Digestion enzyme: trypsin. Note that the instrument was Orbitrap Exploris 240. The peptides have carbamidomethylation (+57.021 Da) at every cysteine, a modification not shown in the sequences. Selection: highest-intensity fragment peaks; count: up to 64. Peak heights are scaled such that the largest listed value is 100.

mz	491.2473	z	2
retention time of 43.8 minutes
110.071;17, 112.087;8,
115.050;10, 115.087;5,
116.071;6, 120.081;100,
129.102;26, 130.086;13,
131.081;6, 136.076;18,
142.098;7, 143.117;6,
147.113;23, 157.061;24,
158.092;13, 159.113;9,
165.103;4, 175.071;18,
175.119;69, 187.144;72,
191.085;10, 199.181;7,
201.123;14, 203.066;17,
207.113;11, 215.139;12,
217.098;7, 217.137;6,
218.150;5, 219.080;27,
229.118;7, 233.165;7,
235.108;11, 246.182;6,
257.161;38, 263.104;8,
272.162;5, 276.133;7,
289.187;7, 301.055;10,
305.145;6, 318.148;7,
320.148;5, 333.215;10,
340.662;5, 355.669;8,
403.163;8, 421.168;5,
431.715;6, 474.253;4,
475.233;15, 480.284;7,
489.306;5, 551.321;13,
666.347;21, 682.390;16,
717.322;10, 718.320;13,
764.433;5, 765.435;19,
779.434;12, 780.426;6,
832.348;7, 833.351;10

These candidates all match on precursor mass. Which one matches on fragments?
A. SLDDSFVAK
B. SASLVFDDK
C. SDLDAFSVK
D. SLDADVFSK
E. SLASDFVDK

Answer: C

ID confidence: secure
Ion assignments:
- 120.081: immonium F
- 129.102: y1-H2O
- 147.113: y1
- 666.347: y6
- 175.071: a2
- 203.066: b2
- 551.321: y5
- 130.086: y1-NH3
- 779.434: y7
- 333.215: y3
- 480.284: y4
- 246.182: y2